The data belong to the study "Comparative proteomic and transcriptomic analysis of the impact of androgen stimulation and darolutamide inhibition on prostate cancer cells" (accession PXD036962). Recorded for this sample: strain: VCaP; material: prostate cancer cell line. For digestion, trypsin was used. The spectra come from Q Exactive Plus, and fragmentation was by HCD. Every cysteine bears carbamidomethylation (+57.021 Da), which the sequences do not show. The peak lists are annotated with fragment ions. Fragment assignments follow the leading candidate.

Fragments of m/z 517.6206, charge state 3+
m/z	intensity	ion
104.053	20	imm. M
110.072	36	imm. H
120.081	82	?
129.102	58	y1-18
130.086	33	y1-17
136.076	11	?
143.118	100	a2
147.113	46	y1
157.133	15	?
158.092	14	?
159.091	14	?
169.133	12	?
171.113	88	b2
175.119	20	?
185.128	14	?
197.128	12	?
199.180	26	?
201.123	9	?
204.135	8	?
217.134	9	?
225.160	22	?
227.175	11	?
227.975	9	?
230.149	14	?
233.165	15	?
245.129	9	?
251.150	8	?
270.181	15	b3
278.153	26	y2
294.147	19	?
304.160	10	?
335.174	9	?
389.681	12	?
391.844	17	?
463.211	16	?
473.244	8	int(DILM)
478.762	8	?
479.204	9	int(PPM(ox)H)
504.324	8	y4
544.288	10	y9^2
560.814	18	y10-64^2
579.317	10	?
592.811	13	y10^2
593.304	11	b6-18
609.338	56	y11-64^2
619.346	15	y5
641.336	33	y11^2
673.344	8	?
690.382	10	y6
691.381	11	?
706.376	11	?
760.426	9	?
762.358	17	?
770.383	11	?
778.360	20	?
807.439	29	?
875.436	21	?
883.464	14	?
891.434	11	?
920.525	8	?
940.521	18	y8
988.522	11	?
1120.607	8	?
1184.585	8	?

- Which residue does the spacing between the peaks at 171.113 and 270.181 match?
  Peak-to-peak difference 99.068; matches valine (V), residue mass 99.068.

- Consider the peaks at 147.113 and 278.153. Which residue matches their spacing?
  With a residue mass of 131.040, methionine (M) matches the gap of 131.040.

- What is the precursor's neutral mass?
  Applying (m/z − 1.00728) × 3 yields 1549.840 Da.

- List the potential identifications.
  GLVPPM(ox)HLADILMK
Estimated probability: 0.99

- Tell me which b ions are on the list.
  b2 and b3.